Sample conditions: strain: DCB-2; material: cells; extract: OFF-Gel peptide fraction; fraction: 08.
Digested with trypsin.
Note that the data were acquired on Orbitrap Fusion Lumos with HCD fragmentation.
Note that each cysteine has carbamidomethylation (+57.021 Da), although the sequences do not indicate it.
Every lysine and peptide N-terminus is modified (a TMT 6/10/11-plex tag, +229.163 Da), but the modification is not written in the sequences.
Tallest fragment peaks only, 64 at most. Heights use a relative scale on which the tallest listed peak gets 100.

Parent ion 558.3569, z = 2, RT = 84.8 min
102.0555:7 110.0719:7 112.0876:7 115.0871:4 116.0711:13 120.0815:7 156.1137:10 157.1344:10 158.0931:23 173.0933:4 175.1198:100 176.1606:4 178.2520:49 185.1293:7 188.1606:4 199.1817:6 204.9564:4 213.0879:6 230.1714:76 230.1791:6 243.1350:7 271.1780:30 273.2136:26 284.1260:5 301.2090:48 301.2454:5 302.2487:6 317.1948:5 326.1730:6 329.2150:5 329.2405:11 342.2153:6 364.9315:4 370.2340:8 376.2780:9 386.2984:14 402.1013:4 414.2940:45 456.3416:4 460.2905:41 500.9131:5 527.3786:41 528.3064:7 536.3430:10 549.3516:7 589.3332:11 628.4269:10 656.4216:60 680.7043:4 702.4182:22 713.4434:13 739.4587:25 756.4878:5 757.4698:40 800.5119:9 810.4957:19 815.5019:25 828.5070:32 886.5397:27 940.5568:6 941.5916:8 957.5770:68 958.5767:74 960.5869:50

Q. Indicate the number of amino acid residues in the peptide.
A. It contains 8 residues.

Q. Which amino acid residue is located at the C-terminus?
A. Arginine, written R.

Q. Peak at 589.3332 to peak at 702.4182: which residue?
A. The residue mass of leucine or isoleucine (L/I) is 113.0841, which matches the gap of 113.0850.

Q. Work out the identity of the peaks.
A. 175.12 [y1], 460.29 [y4], 589.33 [y5], 702.42 [y6], 815.50 [y7], 301.21 [b1], 414.29 [b2], 527.38 [b3], 656.42 [b4], 757.47 [b5], 828.51 [b6], 941.59 [b7], 158.09 [y1-NH3], 271.18 [y2-NH3], 342.22 [y3-NH3], 739.46 [b5-H2O], 810.50 [b6-H2O], 273.21 [a1], 386.30 [a2], 628.43 [a4], 800.51 [a6], 549.35 [prec-H2O(2+)], 157.13 [internal-AL-CO], 173.09 [internal-TA], 185.13 [internal-AL], 243.14 [internal-IE], 102.06 [Imm-E], 112.09 [Imm-R-NH3], 230.17 [cleaved tag]

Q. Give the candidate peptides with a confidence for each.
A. AIIETALR
Match confidence: near certain, 99%
Close rivals: nothing close

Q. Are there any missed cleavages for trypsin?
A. None present.

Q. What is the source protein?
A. Peptidoglycan glycosyltransferase (Dhaf_3845, B8FS73), residues 458 to 465.

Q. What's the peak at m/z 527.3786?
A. The ion at m/z 527.3786 is b3, corresponding to the first 3 residues (AII), charge 1+.